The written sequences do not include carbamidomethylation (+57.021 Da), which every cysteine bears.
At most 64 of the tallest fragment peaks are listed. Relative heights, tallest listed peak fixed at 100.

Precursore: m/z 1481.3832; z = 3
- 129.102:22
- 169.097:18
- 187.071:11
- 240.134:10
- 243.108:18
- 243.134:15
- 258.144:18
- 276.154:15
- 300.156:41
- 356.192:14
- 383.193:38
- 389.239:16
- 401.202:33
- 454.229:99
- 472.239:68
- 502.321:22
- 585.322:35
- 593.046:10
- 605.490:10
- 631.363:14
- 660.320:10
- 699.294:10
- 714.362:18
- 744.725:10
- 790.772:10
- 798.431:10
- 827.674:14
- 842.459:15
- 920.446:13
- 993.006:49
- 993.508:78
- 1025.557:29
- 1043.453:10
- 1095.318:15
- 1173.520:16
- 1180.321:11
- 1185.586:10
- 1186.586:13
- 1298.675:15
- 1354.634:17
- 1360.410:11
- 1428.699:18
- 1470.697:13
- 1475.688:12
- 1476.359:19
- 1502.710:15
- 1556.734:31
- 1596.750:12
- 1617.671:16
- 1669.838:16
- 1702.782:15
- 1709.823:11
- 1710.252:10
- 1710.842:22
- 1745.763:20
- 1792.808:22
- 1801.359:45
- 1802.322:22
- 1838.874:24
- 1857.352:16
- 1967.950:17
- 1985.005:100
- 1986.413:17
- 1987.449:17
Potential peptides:
1. DALTAIEKPTGDEQSSGCLENQLPAFLEELCHEKEILEK [90%]
Precursor mass error: -0.6 ppm | Organism: Homo sapiens | Observed mass: 4441.128 Da
Peaks accounted for:
| m/z | ion |
|---|---|
| 276.15 | y2+ |
| 389.24 | y3+ |
| 502.32 | y4+ |
| 631.36 | y5+ |
| 1025.56 | y8+ |
| 1185.59 | y9+ |
| 1298.68 | y10+ |
| 1669.84 | y13+ |
| 1985.01 | y16+ |
| 993.01 | y16++ |
| 187.07 | b2+ |
| 300.16 | b3+ |
| 401.20 | b4+ |
| 472.24 | b5+ |
| 585.32 | b6+ |
| 714.36 | b7+ |
| 842.46 | b8+ |
| 1556.73 | b15+ |
| 129.10 | y1-H2O+ |
| 258.14 | y2-H2O+ |
| 1967.95 | y16-NH3+ |
| 383.19 | b4-H2O+ |
| 454.23 | b5-H2O+ |
| 1043.45 | b20-NH3++ |
| 1475.69 | precursor-NH3+++ |
| 169.10 | int(PA) |
| 243.11 | int(NQ) |
| 243.13 | int(IE) |
| 356.19 | int(NQL) |
| 993.51 | y16++ iso1 |
| 1186.59 | y9+ iso1 |

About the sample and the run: Taxon: Homo sapiens. Sample details: clinical group: histologically normal; time: fetal; material: testis; extract: basic reversed-phase peptide fractionation; method: basic reversed-phase fractionation, LTQ Orbitrap Elite; fraction: 03. Digested with trypsin. The method of fragmentation was HCD.